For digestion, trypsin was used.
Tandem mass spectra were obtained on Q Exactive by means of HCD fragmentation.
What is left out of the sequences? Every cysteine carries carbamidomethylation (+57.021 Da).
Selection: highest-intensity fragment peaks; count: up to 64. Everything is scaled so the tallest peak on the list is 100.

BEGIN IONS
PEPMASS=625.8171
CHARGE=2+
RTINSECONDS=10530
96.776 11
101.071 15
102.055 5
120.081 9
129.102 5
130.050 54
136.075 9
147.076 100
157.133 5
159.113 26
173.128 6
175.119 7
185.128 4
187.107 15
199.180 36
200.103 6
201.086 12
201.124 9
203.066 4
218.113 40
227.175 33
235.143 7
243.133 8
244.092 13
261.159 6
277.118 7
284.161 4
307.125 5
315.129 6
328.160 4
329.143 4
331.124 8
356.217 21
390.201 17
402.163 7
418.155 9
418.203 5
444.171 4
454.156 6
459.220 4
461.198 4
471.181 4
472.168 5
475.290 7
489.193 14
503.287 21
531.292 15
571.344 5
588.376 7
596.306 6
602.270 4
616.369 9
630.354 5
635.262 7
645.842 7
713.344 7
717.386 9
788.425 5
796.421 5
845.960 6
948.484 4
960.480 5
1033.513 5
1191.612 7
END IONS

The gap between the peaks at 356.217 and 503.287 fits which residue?
The match is phenylalanine (F): gap 147.070, residue mass 147.068.

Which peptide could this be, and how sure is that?
* LLEFLSSDQAQ, probability 99%

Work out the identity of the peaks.
147.076 [y(1)], 218.113 [y(2)], 461.198 [y(4)], 635.262 [y(6)], 227.175 [b(2)], 356.217 [b(3)], 503.287 [b(4)], 616.369 [b(5)], 1033.513 [b(9)], 130.050 [y(1)-NH3], 200.103 [y(2)-H2O], 201.086 [y(2)-NH3], 328.160 [y(3)-H2O], 329.143 [y(3)-NH3], 444.171 [y(4)-NH3], 199.180 [a(2)], 475.290 [a(4)], 588.376 [a(5)], 173.128 [int LS-CO], 201.124 [int LS], 203.066 [int SD], 243.133 [int LE], 244.092 [int DQ], 261.159 [int FL], 277.118 [int EF], 315.129 [int DQA], 331.124 [int SDQ], 390.201 [int LEF], 402.163 [int SDQA], 418.155 [int SSDQ], 101.071 [Q immonium], 102.055 [E immonium], 120.081 [F immonium]

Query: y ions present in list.
y1, y2, y4 and y6.

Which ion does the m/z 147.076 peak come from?
That peak, m/z 147.076, is y(1): the last residue (Q), charge 1+.

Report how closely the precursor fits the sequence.
Calculated m/z: 625.8168; error: +0.5 ppm.